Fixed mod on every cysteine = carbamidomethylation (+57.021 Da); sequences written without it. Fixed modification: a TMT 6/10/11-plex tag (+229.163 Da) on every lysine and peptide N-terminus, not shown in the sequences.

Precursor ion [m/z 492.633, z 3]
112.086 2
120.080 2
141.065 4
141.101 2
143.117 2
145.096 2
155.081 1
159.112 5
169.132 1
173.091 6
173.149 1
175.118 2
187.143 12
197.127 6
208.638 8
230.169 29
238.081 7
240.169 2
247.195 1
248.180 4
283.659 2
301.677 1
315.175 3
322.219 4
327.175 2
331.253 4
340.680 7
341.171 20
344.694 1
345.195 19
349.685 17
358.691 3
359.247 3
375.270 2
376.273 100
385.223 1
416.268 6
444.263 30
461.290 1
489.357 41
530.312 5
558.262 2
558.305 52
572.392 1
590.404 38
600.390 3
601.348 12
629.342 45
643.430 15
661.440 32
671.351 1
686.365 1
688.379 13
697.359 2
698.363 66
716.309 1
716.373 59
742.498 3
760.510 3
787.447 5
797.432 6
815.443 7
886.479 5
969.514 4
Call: DVNASVATIK
Confidence in the match: confident, 99%
Mods: only the fixed ones
Chemical formula: C59[13C]8H116N14[15N]2O20
Intensity explained: 82%
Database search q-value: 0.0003
Measured neutral mass: 1474.877 Da
Order taken from the database: none
Matched peaks: {"y1": 376.273, "b5-H2O": 698.363, "b5": 716.373, "b3": 558.305, "b4": 629.342, "y2": 489.357, "y3": 590.404, "y4": 661.440, "b2": 444.263, "cleaved tag": 230.169, "b1": 345.195, "y4-H2O": 643.430, "a5": 688.379, "a4": 601.348, "b6": 815.443, "a2": 416.268, "internal-AT": 173.091, "b6-H2O": 797.432, "a6": 787.447, "a3": 530.312, "b7": 886.479, "b8-H2O": 969.514, "y4-H2O++": 322.219, "y5-H2O": 742.498, "y5": 760.510, "y1-NH3": 359.247, "internal-AT-CO": 145.096, "y3-H2O": 572.392, "internal-AT-H2O": 155.081}

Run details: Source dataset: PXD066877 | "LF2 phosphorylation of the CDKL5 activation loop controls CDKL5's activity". Sample from Chlamydomonas reinhardtii. Enzyme used for proteolysis: trypsin. The data were collected using HCD fragmentation.